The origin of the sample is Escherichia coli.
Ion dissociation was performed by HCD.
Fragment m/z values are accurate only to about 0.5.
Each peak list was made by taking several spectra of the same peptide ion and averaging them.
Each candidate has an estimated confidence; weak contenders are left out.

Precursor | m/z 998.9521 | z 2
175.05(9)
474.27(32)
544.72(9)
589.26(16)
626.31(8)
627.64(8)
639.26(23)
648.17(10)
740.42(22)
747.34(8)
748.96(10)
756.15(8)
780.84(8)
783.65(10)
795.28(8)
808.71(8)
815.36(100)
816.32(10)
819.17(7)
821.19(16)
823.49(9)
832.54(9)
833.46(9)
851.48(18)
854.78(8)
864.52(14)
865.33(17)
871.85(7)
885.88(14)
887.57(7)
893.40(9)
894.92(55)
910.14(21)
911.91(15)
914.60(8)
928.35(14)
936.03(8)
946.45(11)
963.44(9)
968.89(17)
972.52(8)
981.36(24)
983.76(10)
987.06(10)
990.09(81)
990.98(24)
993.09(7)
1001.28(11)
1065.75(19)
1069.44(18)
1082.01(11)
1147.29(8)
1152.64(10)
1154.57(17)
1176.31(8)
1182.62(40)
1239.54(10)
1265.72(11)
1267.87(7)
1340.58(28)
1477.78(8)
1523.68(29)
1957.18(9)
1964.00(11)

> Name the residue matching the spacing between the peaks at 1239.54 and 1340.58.
The residue matching the gap of 101.04 is threonine (T), residue mass 101.05.

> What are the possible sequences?
AHSHSHTSSHLPEDNNAR [almost certain]

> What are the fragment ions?
175.05 -> y1, 474.27 -> y4, 589.26 -> y5, 639.26 -> b6-18, 740.42 -> b7-18, 815.36 -> y7, 816.32 -> y7 M+1, 851.48 -> y15(2+), 885.88 -> y16-18(2+), 894.92 -> y16(2+), 911.91 -> b17(2+), 928.35 -> y8, 963.44 -> y17(2+), 990.09 -> precursor-18(2+), 1069.44 -> b10, 1152.64 -> y10, 1154.57 -> a11, 1182.62 -> b11, 1239.54 -> y11, 1340.58 -> y12, 1477.78 -> y13, 1523.68 -> b14

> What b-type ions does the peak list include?
b10, b11, b14 and b17.

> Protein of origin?
Zinc transporter ZitB (zitB, P75757), residues 2 to 19.